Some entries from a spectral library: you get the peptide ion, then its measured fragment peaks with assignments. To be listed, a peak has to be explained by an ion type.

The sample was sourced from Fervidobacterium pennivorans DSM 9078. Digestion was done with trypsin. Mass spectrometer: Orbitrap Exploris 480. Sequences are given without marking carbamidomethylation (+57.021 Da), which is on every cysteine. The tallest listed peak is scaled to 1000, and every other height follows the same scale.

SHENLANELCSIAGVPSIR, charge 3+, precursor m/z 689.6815
ion 133.043: 229 Imm-C(cam);
ion 175.119: 284 y1+;
ion 242.150: 139 int. IAG;
ion 448.200: 208 b8++;
ion 455.262: 165 y4-NH3+;
ion 472.289: 480 y4+;
ion 581.270: 139 b5+;
ion 628.379: 782 y6+;
ion 652.304: 215 b6+;
ion 699.415: 1000 y7+;
ion 766.352: 192 b7+;
ion 812.501: 155 y8+;
ion 895.388: 509 b8+;
ion 899.536: 295 y9+;
ion 1008.476: 220 b9+;
ion 1059.567: 299 y10+;
ion 1237.534: 139 b11-H2O+
Posterior probability: 99%

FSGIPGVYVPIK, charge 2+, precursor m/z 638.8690
ion 120.081: 979 Imm-F;
ion 129.102: 278 y1-H2O+;
ion 130.086: 76 y1-NH3+;
ion 136.076: 221 Imm-Y;
ion 147.112: 163 y1+;
ion 155.082: 166 int. PG;
ion 183.149: 182 int. IP-CO;
ion 197.128: 30 int. VP;
ion 207.113: 219 a2+;
ion 211.144: 135 int. IP;
ion 217.100: 166 b2-H2O+;
ion 235.108: 252 b2+;
ion 254.150: 290 int. PGV;
ion 258.144: 56 int. SGI;
ion 260.198: 39 y2+;
ion 274.120: 905 b3-H2O+;
ion 292.129: 519 b3+;
ion 357.249: 760 y3+;
ion 377.218: 520 a4+;
ion 405.213: 59 b4+;
ion 417.213: 411 int. PGVY;
ion 436.767: 207 y8++;
ion 456.317: 89 y4+;
ion 516.282: 378 int. PGVYV;
ion 613.332: 56 int. PGVYVP;
ion 619.386: 82 y5+;
ion 775.473: 121 y7+;
ion 872.522: 1000 y8+
Posterior probability: 99%

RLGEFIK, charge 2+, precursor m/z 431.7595
ion 120.080: 451 Imm-F;
ion 129.102: 793 y1-H2O+;
ion 130.086: 625 y1-NH3+;
ion 147.112: 712 y1+;
ion 242.185: 20 y2-H2O+;
ion 260.140: 25 y4-NH3++;
ion 260.196: 232 y2+;
ion 327.211: 25 b3+;
ion 407.265: 31 y3+;
ion 423.246: 36 precursor-NH3++;
ion 428.261: 45 a4+;
ion 439.229: 55 b4-NH3+;
ion 456.255: 675 b4+;
ion 575.328: 336 a5+;
ion 586.297: 54 b5-NH3+;
ion 603.323: 1000 b5+;
ion 688.410: 543 a6+;
ion 706.409: 19 y6+;
ion 716.407: 294 b6+
Posterior probability: 98%

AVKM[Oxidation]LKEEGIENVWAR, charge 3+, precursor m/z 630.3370
ion 143.118: 751 a2+;
ion 158.092: 123 y1-NH3+;
ion 159.092: 106 Imm-W;
ion 171.113: 208 b2+;
ion 175.119: 1000 y1+;
ion 246.156: 128 y2+;
ion 357.175: 137 int. IEN;
ion 432.235: 383 y3+;
ion 531.307: 189 y4+;
ion 645.346: 444 y5+;
ion 774.388: 608 y6+;
ion 795.901: 76 y13++;
ion 796.408: 88 y13++ iso1;
ion 827.952: 147 y14-CH4SO++;
ion 859.945: 115 y14++;
ion 887.476: 101 y7+;
ion 944.497: 280 y8+;
ion 1073.536: 154 y9+;
ion 1202.588: 165 y10+
Posterior probability: 99%

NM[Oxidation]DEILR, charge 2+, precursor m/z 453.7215
ion 158.093: 66 y1-NH3+;
ion 175.119: 684 y1+;
ion 198.087: 252 b2-CH4SO+;
ion 245.056: 55 b2-NH3+;
ion 262.085: 150 b2+;
ion 271.177: 85 y2-NH3+;
ion 288.203: 527 y2+;
ion 313.115: 54 b3-CH4SO+;
ion 358.162: 71 int. DEI;
ion 401.287: 499 y3+;
ion 421.721: 50 precursor-CH4SO++;
ion 512.317: 138 y4-H2O+;
ion 530.329: 970 y4+;
ion 627.350: 57 y5-H2O+;
ion 628.334: 58 y5-NH3+;
ion 645.355: 1000 y5+;
ion 728.397: 112 y6-CH4SO+;
ion 792.396: 49 y6+
Posterior probability: 99%

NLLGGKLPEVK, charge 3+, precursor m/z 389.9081
ion 129.102: 1000 y1-H2O+;
ion 130.086: 239 y1-NH3+;
ion 147.112: 491 y1+;
ion 200.139: 424 a2+;
ion 228.133: 108 b2+;
ion 236.641: 73 y4++;
ion 246.181: 305 y2+;
ion 356.229: 152 int. LGGK;
ion 414.252: 280 y8++;
ion 470.794: 157 y9++;
ion 472.277: 355 y4+;
ion 585.360: 132 y5+
Posterior probability: 99%